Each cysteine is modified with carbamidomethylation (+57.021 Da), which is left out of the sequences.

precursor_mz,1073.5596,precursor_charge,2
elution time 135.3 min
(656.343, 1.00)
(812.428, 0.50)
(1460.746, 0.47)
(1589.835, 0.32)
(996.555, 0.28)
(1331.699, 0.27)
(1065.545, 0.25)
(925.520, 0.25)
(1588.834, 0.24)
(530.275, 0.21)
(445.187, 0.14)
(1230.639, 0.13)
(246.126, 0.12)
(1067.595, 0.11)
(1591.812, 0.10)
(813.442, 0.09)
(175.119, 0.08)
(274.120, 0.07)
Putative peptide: CLNGLKETYAALGVPAGNAAR
Estimated probability: 99%
Monoisotopic mass: 2145.1001 Da
Error: +2.1 ppm
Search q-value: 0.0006
Order taken from the database: C1-L2, N3-G4, G13-V14, P15-A20
Annotation: 175.119 (y1), 656.343 (y7), 812.428 (y9), 925.520 (y10), 996.555 (y11), 1067.595 (y12), 1230.639 (y13), 1331.699 (y14), 1460.746 (y15), 1588.834 (y16), 274.120 (b2), 445.187 (b4), 246.126 (a2), 1589.835 (y16 M+1)

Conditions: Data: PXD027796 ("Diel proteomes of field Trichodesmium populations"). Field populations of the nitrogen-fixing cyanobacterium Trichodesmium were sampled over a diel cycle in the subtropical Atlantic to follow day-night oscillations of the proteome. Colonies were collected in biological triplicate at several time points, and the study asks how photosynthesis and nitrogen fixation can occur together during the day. The digest was prepared with trypsin. The mass spectrometer was Q Exactive HF.